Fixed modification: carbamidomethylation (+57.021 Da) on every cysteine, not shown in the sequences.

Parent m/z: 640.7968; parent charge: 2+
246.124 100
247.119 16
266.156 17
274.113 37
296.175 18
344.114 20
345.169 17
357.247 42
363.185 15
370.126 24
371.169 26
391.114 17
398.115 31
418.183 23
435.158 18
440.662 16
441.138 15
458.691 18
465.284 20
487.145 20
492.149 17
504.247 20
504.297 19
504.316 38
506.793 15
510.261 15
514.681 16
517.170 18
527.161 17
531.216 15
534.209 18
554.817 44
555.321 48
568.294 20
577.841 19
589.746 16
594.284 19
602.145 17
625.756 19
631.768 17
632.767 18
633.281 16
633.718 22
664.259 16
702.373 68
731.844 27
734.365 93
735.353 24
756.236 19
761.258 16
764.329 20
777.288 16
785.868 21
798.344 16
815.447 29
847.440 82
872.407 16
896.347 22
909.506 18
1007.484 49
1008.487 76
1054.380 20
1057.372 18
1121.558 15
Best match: CLCLDDFPIK, very strong, 99%
Molecular formula: C56H89N13O17S2; Calculated mass: 1279.5941 Da; Explained intensity: 26%; Stretches of unproven order: C1-L2, P8-K10
Explained peaks:
* 246.124 = a2
* 734.365 = y6
* 847.440 = y7
* 1007.484 = y8
* 357.247 = y3
* 504.316 = y4
* 504.247 = y8++
* 777.288 = b6

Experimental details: The sample: organism: Macaca fascicularis; material: sperm. Proteins were subjected to digestion with trypsin. Mass spectrometer used: timsTOF Pro.